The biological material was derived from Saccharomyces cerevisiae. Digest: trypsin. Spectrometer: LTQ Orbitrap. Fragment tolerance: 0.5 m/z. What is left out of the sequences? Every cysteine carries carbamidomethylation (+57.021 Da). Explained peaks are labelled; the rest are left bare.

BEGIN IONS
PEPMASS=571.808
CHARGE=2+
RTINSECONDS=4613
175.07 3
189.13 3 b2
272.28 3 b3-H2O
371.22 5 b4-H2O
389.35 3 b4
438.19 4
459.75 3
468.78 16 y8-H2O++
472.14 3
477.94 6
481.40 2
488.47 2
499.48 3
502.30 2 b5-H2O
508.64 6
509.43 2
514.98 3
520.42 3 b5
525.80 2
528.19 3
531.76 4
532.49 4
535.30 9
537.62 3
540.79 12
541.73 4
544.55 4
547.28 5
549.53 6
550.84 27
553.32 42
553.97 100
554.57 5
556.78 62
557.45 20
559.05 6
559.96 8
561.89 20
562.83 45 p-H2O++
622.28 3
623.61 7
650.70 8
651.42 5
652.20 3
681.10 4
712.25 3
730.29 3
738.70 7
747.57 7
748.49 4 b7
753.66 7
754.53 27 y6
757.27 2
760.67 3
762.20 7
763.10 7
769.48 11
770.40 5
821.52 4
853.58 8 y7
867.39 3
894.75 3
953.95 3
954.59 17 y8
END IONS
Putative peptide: STTVMDILEK[Label:13C(6)] (0.99)
Mods: a heavy SILAC label on K10 | Theoretical neutral mass: 1141.5996 Da | Explained intensity: 22% | Bond coverage: 5 of 9 | Species: Saccharomyces cerevisiae | Precursor neutral mass: 1141.601 Da | Residues whose order the peaks leave open: S1-T2, D6-I7, L8-K10